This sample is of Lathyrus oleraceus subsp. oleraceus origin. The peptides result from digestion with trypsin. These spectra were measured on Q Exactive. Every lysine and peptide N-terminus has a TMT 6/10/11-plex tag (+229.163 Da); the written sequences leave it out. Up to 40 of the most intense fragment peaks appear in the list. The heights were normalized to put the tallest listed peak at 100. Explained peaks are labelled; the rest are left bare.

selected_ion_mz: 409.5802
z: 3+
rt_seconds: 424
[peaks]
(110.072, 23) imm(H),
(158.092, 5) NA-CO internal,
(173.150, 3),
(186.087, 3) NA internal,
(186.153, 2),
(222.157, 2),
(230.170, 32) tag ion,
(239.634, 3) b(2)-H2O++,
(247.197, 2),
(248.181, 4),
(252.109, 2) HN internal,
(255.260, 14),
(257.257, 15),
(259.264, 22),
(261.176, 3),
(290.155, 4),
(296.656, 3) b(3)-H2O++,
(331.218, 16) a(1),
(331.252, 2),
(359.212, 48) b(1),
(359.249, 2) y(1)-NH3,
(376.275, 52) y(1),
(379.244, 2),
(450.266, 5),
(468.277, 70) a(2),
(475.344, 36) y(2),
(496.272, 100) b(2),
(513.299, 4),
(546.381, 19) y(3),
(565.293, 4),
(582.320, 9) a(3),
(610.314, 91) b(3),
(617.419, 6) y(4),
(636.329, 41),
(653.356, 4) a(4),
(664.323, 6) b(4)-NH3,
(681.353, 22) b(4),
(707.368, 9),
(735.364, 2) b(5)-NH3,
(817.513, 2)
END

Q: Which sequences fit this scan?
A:
1. EHNAAVK [0.99]

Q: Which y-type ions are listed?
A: y1, y2, y3 and y4.

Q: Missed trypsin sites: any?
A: No missed cleavages.

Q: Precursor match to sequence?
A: The calculated m/z comes out at 409.5801, for an error of +0.2 ppm.